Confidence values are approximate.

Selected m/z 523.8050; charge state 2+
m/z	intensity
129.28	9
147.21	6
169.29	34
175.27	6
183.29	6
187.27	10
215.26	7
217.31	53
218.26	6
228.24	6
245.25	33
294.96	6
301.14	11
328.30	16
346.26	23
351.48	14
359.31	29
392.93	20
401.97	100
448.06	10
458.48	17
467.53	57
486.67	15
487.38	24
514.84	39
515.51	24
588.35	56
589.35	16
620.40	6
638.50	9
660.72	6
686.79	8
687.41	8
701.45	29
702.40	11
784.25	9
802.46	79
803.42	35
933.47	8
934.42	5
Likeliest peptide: LMTLTKPSR, 99%
Modifications: none
Formula: C45H83N13O13S
Calculated monoisotopic mass: 1045.5954 Da
Error: +0.0 ppm
Share of listed intensity explained: 79%
Species: Mus musculus
Order not fixed by the main ion series: P7-S8
Fragment ions: {"175.27": "y1", "217.31": "a2", "228.24": "b2-NH3", "245.25": "b2", "294.96": "y5^2+", "328.30": "b3-H2O", "346.26": "b3", "351.48": "y6^2+", "359.31": "y3", "392.93": "y7-H2O^2+", "401.97": "y7^2+", "458.48": "y8-H2O^2+", "467.53": "y8^2+", "487.38": "y4", "514.84": "precursor-H2O^2+", "588.35": "y5", "589.35": "y5 isotope", "701.45": "y6", "702.40": "y6 isotope", "802.46": "y7", "803.42": "y7 isotope", "933.47": "y8", "934.42": "y8 isotope"}

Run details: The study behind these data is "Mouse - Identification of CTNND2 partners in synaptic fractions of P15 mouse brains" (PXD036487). The specimen is from Mus musculus. Sample details: strain: Swiss; material: brain synaptic membrane fraction; time: postnatal day 15. Digested with trypsin. The fragmentation method was HCD, and the measurements were made on Orbitrap Fusion. Expect fragment mass errors of up to 0.5 m/z.